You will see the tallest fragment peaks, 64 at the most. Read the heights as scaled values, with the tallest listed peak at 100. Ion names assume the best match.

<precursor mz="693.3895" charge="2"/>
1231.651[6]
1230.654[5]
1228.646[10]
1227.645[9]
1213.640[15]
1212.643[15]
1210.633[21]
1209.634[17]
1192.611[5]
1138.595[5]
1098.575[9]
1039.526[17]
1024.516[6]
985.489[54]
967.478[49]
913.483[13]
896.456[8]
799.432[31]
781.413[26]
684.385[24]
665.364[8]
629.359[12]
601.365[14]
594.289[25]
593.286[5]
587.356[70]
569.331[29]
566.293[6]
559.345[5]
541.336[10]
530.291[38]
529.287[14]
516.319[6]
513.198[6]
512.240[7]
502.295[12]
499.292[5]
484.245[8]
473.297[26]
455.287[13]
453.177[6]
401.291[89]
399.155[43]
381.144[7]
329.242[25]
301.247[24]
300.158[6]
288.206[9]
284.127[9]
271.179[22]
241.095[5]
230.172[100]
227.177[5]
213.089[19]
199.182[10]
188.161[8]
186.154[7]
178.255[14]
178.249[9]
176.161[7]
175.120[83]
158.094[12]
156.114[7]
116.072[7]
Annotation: none made
Candidate: not identified
Neutral mass: 1384.764 Da

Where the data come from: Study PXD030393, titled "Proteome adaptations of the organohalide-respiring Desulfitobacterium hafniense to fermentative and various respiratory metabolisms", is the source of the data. Sample species: Desulfitobacterium hafniense DCB-2. Sample conditions: strain: DCB-2; material: cells; extract: OFF-Gel peptide fraction; fraction: 01. The protease here was trypsin. Instrument and fragmentation method: Orbitrap Fusion Lumos, HCD.